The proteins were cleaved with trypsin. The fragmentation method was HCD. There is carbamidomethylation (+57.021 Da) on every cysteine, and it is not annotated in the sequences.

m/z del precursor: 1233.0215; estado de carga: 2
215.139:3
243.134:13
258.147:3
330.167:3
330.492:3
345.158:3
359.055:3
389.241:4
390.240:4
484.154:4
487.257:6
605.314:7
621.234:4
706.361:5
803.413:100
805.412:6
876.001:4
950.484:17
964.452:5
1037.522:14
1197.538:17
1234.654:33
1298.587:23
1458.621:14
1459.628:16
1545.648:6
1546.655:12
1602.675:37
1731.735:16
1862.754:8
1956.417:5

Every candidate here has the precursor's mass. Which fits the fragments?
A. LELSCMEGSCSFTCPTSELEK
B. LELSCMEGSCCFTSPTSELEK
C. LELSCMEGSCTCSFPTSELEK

C
Tally of matched b and y ions: 11 for A, 11 for B and 14 for C.

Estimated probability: 0.99
Identified fragments:
y7	803.413
y14	1602.675
y11	1298.587
y10	1197.538
y8	950.484
y12 isotope	1459.628
y15	1731.735
y9	1037.522
y12	1458.621
b2	243.134
y16	1862.754
y5	605.314
y13	1545.648
y6	706.361
y3	389.241
y2-H2O	258.147
internal ELS	330.167
a2	215.139